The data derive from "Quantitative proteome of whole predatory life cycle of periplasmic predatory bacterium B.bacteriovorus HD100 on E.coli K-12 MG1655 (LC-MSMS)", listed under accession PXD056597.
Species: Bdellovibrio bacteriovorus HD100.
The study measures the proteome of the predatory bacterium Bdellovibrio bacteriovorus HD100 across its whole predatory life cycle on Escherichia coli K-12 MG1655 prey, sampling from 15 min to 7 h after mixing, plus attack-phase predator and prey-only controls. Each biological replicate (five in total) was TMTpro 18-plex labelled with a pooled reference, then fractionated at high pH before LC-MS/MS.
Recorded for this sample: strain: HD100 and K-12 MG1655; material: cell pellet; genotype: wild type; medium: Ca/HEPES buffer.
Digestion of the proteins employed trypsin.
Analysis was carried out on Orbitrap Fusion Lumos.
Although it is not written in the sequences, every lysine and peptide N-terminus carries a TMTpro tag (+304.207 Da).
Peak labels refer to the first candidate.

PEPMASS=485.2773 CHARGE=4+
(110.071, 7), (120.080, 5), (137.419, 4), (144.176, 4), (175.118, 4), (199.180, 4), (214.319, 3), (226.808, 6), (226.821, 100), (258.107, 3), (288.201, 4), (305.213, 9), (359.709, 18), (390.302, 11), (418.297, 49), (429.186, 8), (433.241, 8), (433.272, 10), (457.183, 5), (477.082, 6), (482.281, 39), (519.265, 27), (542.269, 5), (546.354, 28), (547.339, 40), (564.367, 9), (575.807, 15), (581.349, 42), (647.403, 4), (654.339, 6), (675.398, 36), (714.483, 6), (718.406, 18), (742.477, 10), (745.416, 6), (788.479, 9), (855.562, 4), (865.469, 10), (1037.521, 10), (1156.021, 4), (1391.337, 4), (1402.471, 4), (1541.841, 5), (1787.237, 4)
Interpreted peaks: 110.07 (imm. H) | 120.08 (imm. F) | 175.12 (y1) | 258.11 (int(EQ)) | 288.20 (y2) | 305.21 (intact tag) | 359.71 (y6++) | 390.30 (a1) | 418.30 (b1) | 433.24 (y7++) | 457.18 (int(GDFH)) | 482.28 (y4) | 519.27 (y9++) | 547.34 (b2) | 575.81 (y10++) | 581.35 (y5) | 647.40 (a3) | 675.40 (b3) | 718.41 (y6) | 788.48 (b4) | 865.47 (y7) | 1037.52 (y9)
Call: LEQLIGDFHVGHIR - near certain, 99%
Mods: only the fixed ones
Molecular formula: C82[13C]7H141N23[15N]2O23
Theoretical neutral mass: 1937.0808 Da
Precursor mass error: -0.3 ppm
Bonds covered: 11 of 13
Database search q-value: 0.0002
Protein: ABC-type nitrate transporter, ATPase component (nrtD, Q6MPL0)
Protein's organism: Bdellovibrio bacteriovorus
Neutral mass: 1937.080 Da
Order not fixed by the main ion series: G6-D7, G11-H12